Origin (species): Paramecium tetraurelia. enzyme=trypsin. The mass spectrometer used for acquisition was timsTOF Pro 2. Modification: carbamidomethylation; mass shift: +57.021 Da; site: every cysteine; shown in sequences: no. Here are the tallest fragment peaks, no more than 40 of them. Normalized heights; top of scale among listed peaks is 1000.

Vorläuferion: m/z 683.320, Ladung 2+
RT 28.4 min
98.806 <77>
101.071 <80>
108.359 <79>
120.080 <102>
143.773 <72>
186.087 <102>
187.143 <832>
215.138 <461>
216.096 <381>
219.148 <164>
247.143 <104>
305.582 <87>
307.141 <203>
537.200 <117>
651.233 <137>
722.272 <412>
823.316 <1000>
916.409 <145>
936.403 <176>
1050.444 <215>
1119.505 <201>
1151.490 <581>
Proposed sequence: TLTNLTANDDCK
Match confidence: tentative, 50%
Also possible: TITNLTANDDCK - tentative, 50%
Mass alone cannot separate the I and L versions.
Precursor neutral mass: 1364.625 Da
Fragment matches for the first candidate:
* 186.087 = int(AN)
* 187.143 = a2
* 215.138 = b2
* 216.096 = int(TN)
* 307.141 = y2
* 651.233 = y5
* 722.272 = y6
* 823.316 = y7
* 936.403 = y8
* 1050.444 = y9
* 1151.490 = y10